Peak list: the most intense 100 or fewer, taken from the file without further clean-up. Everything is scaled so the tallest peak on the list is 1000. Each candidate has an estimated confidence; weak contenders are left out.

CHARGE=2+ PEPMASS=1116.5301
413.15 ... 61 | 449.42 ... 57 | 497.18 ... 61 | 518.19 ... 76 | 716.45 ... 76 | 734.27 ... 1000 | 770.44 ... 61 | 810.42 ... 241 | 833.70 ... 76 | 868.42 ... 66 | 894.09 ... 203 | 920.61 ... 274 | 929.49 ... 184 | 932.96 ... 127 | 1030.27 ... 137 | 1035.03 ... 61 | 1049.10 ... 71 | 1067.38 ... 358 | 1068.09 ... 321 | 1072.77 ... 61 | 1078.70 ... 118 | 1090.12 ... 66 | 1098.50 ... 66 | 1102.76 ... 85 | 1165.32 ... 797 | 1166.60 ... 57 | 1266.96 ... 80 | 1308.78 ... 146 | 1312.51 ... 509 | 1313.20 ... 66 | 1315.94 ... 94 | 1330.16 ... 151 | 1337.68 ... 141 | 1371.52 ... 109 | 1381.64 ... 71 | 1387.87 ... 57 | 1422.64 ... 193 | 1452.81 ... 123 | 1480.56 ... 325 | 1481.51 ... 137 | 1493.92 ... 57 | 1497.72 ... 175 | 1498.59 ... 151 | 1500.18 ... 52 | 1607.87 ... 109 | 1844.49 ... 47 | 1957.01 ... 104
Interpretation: (-17.03)-QNAAEQNANQIFSVSEEITR, probability 99%
Calculated monoisotopic mass: 2231.0455 Da; Precursor error: +0.1 ppm; Residues the ladder does not order: Q1-A4, Q10-I11, S13-V14, S15-E16, E17-I18, T19-R20
Ions assigned: 518.19 -> y4+; 734.27 -> y6+; 920.61 -> y8+; 1067.38 -> y9+; 1308.78 -> y11+; 1422.64 -> y12+; 1493.92 -> y13+; 1607.87 -> y14+; 868.42 -> y15++; 932.96 -> y16++; 497.18 -> b5+; 810.42 -> b8+; 1165.32 -> b11+; 1312.51 -> b12+; 1957.01 -> b18+; 716.45 -> y6-H2O+; 1381.64 -> b13-H2O+; 1480.56 -> b14-H2O+; 1371.52 -> a13+; 1481.51 -> b14-H2O+ 13C

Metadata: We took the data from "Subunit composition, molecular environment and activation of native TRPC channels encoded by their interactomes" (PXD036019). Organisms in this study: Mus musculus and Rattus norvegicus. Conditions of this sample: material: brain plasma membrane-enriched fraction; genotype: wild type; extract: solubilised in ComplexioLyte CL-47. Digestion of the proteins employed trypsin. Fragment m/z values are accurate only to about 0.5.